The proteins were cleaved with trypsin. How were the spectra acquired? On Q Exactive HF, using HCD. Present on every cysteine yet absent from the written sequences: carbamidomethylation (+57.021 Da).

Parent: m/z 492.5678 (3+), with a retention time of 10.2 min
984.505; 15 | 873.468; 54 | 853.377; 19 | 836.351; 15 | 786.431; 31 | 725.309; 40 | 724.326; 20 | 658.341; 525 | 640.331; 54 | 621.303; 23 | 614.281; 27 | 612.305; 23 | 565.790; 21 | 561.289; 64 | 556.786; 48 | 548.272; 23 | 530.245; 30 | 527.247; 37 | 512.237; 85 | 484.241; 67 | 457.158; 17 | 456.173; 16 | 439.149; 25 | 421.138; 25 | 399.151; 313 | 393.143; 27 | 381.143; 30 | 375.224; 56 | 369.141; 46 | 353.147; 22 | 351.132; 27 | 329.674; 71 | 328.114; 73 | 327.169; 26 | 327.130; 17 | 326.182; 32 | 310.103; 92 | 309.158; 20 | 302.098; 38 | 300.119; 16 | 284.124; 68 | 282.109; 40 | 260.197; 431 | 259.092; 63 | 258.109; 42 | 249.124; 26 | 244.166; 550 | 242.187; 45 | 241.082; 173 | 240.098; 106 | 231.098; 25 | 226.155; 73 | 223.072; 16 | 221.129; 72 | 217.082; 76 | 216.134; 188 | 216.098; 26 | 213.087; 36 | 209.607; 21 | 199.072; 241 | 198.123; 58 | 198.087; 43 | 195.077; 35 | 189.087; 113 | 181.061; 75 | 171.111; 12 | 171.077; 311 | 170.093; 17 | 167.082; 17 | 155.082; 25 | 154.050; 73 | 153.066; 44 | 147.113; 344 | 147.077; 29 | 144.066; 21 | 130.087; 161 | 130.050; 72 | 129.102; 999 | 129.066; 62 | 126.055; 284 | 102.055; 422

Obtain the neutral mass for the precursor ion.
The calculation (m/z − 1.00728) × 3 returns 1474.682 Da.

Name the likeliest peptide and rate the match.
ESEEQSKPGEDLK, probability 0.99

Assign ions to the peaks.
129.102: y1-18, 658.341: y6, 260.197: y2, 102.055: a1, 147.113: y1, 399.151: internal-PGED, 199.072: b2-18, 130.087: y1-17, 189.087: a2, 512.237: internal-PGEDL, 217.082: b2, 328.114: b3-18, 329.674: y6^2+, 284.124: internal-PGE, 561.289: y5, 375.224: y3, 640.331: y6-18, 873.468: y8, 556.786: y10-18^2+, 242.187: y2-18, 302.098: internal-GED, 786.431: y7, 621.303: y11-18^2+, 565.790: y10^2+, 457.158: b4-18, 984.505: y9-17

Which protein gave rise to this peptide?
Microtubule-associated protein (MAP2, A0ABI7YUH5), residues 344 to 356.

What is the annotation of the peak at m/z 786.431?
m/z 786.431 represents y7, namely the last 7 residues (KPGEDLK), charge 1+.

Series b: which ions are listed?
b2.

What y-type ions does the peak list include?
y1, y2, y3, y5, y6, y7, y8 and y10.